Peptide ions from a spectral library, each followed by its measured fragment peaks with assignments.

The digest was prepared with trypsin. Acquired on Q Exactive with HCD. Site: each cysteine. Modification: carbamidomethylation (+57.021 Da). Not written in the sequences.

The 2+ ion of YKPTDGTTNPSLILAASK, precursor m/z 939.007
129.102, int 100 y_1-H2O
583.266, int 38
899.555, int 29 y_9
793.423, int 25 y_16²⁺
1223.578, int 19
259.092, int 18
783.369, int 17
272.160, int 16
251.067, int 16
1585.843, int 16 y_16
274.102, int 15 internal-TDG
226.118, int 15
136.076, int 15 imm Y
343.198, int 14 internal-LAAS
489.302, int 14 y_5
292.165, int 13 b_2
234.144, int 13 y_2
376.220, int 12 y_4
147.112, int 12 y_1
305.182, int 11 y_3
414.234, int 11
314.134, int 11 internal-PTD
460.165, int 10
199.107, int 10
626.315, int 9
187.071, int 9
497.270, int 9
277.118, int 9
784.419, int 9 y_16-H2O²⁺
417.165, int 9
171.112, int 8
1114.651, int 8 y_11
244.130, int 8
1387.751, int 8 y_14
687.289, int 8
747.416, int 7
241.082, int 7
254.150, int 7
1272.717, int 7 y_13
1388.733, int 7
231.097, int 7
283.139, int 7
325.187, int 7
202.082, int 6
315.203, int 6
175.119, int 6
360.140, int 6
711.318, int 6
130.086, int 6 y_1-NH3
316.114, int 6
555.270, int 6
1013.604, int 5 y_10
166.086, int 5
559.232, int 5
355.197, int 5
602.383, int 5 y_6
182.081, int 5
301.151, int 5
608.306, int 5
396.223, int 5
298.176, int 5 internal-PSL
185.129, int 5
386.240, int 4
296.125, int 4 internal-PTD-H2O
312.156, int 4
295.129, int 4
431.178, int 4
669.280, int 4
627.309, int 4
325.150, int 4
1097.543, int 4
371.156, int 4 internal-PTDG
644.321, int 4
355.160, int 4
1488.778, int 4 y_15
515.280, int 4
479.264, int 4
454.191, int 4
256.166, int 4 internal-LAA
331.125, int 4
213.087, int 4
499.224, int 4
247.144, int 4
159.076, int 4
256.129, int 4
358.160, int 4
351.166, int 4
605.286, int 4 b_5
216.098, int 4
541.225, int 3
857.972, int 3
262.140, int 3
173.093, int 3
212.103, int 3
1419.651, int 3
155.081, int 3
217.082, int 3
201.123, int 3
244.166, int 3
1014.588, int 3
How sure: 99%

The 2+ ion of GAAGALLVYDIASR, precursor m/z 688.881
936.513, int 100 y_8
823.429, int 100 y_7
120.081, int 98
724.361, int 71 y_6
446.272, int 59 y_4
1049.597, int 55 y_9
328.161, int 46 b_5
657.367, int 44
300.166, int 36 a_5
257.124, int 36 b_4
129.066, int 35 b_2
175.119, int 34 y_1
441.245, int 29 b_6
155.081, int 29
101.071, int 29 a_2
129.102, int 29
200.103, int 29 b_3
136.076, int 27 imm Y
396.223, int 26
813.455, int 26
242.149, int 24 internal-GAL
413.250, int 24 a_6
226.118, int 23
325.187, int 22
283.140, int 22
600.346, int 20
561.298, int 20 y_5
251.067, int 18
339.202, int 17
500.245, int 16
313.187, int 15 internal-AGAL
960.524, int 15
268.165, int 14
333.188, int 14 y_3
197.128, int 14
1177.659, int 14 y_11
229.131, int 13 a_4
212.103, int 12
262.150, int 12 y_2
110.071, int 12
370.208, int 12
201.123, int 11
146.092, int 11
268.136, int 10
159.091, int 10
1120.641, int 9 y_10
147.112, int 9
756.437, int 9
285.191, int 9
186.087, int 9
215.139, int 9
127.087, int 9
867.427, int 9
227.175, int 8 internal-LL
185.164, int 8 internal-LV-CO
185.128, int 8 internal-AL
670.349, int 8
423.236, int 7 b_6-H2O
1031.562, int 7
509.308, int 7
885.439, int 7
199.180, int 7 internal-LL-CO
217.133, int 7
526.333, int 7 a_7
355.234, int 7 internal-GALL
207.113, int 7
1103.550, int 7
316.161, int 7 y_3-NH3
300.676, int 7
342.215, int 6
205.097, int 6
554.331, int 6 b_7
112.087, int 6 imm R-NH3
158.092, int 6 y_1-NH3
1075.552, int 6
102.055, int 6
198.087, int 6
183.149, int 6
228.105, int 6
378.166, int 6 internal-VYD
557.267, int 6
1032.534, int 6
289.161, int 6
235.107, int 6
213.159, int 5 internal-LV
130.086, int 5
245.125, int 5 y_2-NH3
157.097, int 5
96.142, int 5
171.112, int 5
381.250, int 5
798.409, int 5
157.133, int 5 internal-AL-CO
211.144, int 5
141.066, int 5
271.139, int 5 internal-AAGA
536.321, int 5 b_7-H2O
483.288, int 5
249.160, int 5
329.160, int 5
How sure: 99%